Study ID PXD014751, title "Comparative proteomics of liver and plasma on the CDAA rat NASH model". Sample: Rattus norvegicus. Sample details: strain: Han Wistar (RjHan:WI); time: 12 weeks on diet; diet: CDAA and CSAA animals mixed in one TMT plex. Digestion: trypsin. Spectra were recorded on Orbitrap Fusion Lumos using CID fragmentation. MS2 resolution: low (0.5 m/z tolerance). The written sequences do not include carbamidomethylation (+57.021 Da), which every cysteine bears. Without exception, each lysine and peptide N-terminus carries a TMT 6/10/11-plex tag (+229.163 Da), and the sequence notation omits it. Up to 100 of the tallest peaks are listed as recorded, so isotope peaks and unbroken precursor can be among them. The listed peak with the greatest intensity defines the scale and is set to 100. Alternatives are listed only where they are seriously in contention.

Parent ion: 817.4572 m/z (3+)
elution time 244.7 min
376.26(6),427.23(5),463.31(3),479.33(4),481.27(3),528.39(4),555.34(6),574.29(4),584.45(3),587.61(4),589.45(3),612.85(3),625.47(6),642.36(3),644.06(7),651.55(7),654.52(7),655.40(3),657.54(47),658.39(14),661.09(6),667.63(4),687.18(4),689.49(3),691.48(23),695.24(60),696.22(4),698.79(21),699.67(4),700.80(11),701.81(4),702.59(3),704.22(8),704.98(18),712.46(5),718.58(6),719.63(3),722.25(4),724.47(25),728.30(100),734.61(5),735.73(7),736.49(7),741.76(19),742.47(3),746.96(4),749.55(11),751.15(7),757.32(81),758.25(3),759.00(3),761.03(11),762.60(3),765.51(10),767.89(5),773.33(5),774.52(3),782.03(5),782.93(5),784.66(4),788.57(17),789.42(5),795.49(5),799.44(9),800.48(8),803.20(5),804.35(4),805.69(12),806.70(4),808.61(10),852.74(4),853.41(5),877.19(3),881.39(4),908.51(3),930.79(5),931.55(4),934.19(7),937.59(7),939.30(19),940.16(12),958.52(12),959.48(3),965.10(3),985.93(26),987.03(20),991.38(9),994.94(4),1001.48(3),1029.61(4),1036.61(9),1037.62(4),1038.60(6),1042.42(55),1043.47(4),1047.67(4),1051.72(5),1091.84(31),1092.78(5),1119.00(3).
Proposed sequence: GALLQMDPIDLTDKLVSY
Certainty: fairly high, 95%
Modified residues: only the fixed ones; Theoretical neutral mass: 2449.3544 Da; Mass error: -1.9 ppm; Matched intensity: 18%; Bonds covered: 6 of 17; Protein's organism: Rattus norvegicus; Precursor neutral mass: 2449.350 Da
Matched peaks: 481.27: y4, 698.79: b11²⁺ or y10²⁺, 712.46: b5, 749.55: b12²⁺, 958.52: b7, 959.48: b7 13C, 985.93: b14²⁺, 1036.61: y7-H2O, 1037.62: y7-H2O 13C, 1042.42: b15²⁺, 1091.84: b16²⁺